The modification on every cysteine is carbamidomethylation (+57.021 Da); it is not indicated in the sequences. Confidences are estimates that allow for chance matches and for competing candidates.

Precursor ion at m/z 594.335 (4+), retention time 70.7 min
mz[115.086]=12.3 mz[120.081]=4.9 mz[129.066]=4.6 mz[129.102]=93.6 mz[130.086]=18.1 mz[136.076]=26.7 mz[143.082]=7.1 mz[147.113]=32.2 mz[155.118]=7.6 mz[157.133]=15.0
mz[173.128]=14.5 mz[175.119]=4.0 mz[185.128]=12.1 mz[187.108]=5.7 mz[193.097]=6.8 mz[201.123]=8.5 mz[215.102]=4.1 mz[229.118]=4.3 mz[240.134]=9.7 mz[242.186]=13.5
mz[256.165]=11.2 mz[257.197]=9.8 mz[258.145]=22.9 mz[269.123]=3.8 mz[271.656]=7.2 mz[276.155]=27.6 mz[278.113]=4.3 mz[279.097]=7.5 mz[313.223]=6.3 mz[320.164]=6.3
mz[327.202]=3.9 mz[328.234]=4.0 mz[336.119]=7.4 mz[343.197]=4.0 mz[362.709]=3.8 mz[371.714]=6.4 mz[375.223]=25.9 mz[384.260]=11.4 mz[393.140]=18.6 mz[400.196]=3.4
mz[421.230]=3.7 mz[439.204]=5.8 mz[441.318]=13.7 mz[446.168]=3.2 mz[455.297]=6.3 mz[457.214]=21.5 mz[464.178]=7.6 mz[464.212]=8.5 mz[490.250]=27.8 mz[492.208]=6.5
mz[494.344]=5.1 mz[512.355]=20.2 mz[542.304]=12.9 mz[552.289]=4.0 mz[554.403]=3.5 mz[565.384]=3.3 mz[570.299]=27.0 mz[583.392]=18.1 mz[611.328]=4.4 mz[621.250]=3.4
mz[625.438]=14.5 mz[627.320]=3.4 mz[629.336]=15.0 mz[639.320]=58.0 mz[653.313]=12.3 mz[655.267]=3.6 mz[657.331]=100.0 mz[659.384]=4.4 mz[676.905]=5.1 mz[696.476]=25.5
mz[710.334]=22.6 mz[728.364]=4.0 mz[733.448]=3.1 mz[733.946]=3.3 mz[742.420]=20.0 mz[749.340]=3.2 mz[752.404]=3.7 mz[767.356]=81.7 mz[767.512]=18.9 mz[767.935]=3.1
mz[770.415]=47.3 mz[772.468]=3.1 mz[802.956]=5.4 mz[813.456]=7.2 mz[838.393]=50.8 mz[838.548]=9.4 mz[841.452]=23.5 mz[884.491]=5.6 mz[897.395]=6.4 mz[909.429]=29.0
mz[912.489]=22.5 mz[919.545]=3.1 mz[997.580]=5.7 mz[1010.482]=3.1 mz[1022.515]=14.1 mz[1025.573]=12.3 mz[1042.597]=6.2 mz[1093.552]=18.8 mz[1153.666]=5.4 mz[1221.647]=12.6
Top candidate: ERNGLSLAALKKALAAGGYDVEK
Chance of being right: 0.99
Competing matches: nothing close
Modifications: none | Formula: C104H176N30O33 | Share of listed intensity explained: 83% | Bond coverage: 20 of 22 | Species: Homo sapiens | Residues whose order the peaks leave open: E1-N3
Assignments:
115.086  internal AA-CO
129.066  internal AG
129.102  y1-H2O
130.086  y1-NH3
136.076  immonium Y
143.082  internal AA
147.113  y1
157.133  internal LA-CO
173.128  internal LS-CO
185.128  internal LA
187.108  internal DV-CO
201.123  internal LS
215.102  internal DV
229.118  internal VE
242.186  internal LK
256.165  internal LAA
257.197  internal KK
258.145  y2-H2O
269.123  b2-NH3
276.155  y2
278.113  internal GGY
279.097  internal YD
313.223  internal ALK
320.164  b6-H2O++
327.202  internal ALAA
328.234  internal KKA
336.119  internal GYD
343.197  internal SLAA
375.223  y3
384.260  internal AALK
393.140  internal GGYD
400.196  b3
421.230  b8++
439.204  b4-H2O
441.318  internal ALKK
457.214  b4
490.250  y4
542.304  a5
552.289  b5-H2O
570.299  b5
611.328  y12++
629.336  a6
639.320  b6-H2O
653.313  y5
657.331  b6
676.905  b13++
710.334  y6
733.448  b14++
733.946  b14++ isotope
742.420  a7
749.340  y7-H2O
752.404  b7-H2O
767.356  y7
770.415  b7
802.956  y16++
813.456  a8
838.393  y8
841.452  b8
884.491  a9
909.429  y9
912.489  b9
997.580  a10
1022.515  y10
1025.573  b10
1093.552  y11
1153.666  b11
1221.647  y12

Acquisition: Organism(s): Homo sapiens. Recorded for this sample: clinical group: histologically normal; time: adult; material: rectum; extract: basic reversed-phase peptide fractionation; method: basic reversed-phase fractionation, LTQ Orbitrap Elite; fraction: 04. The proteins underwent trypsin digestion. Method used for fragmentation: HCD.